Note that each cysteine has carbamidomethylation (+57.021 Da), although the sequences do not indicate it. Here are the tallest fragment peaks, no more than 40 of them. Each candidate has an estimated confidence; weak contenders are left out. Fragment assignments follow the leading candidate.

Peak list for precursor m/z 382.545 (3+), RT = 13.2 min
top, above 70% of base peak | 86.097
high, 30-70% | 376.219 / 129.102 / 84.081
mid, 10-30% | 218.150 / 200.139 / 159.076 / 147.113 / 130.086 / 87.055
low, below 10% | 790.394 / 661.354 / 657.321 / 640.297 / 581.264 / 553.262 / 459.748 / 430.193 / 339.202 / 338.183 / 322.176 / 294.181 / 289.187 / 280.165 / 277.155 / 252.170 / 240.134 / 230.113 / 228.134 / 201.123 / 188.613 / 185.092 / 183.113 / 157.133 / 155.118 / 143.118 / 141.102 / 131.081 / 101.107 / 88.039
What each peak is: y(1) (147.113), y(2) (218.150), y(3) (289.187), y(4) (376.219), y(4) 2+ (188.613), y(7) (661.354), y(8) (790.394), y(9) 2+ (459.748), b(2) (228.134), b(6) (657.321), y(1)-H2O (129.102), y(1)-NH3 (130.086), y(2)-NH3 (201.123), y(7)-H2O 2+ (322.176), b(3)-NH3 (339.202), b(6)-NH3 (640.297), a(1) (87.055), a(2) (200.139), int SA-CO (131.081), int SA (159.076), int SAA (230.113), int KEDG (430.193), imm K-NH3 (84.081), imm L/I (86.097), imm D (88.039), imm K (101.107)
Match: NLKEDGISAAK (0.99)
Modified residues: none | Formula: C48H84N14O18 | Share of listed intensity explained: 91% | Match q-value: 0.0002 | Protein's organism: Mus musculus | Precursor neutral mass: 1144.613 Da

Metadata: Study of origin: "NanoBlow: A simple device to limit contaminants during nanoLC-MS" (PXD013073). This one is from Mus musculus. Sample conditions: material: brain tryptic digest; dose: 500 ng peptide injected. Proteolytic enzyme: trypsin. Tandem mass spectra were obtained on Q Exactive by means of HCD fragmentation.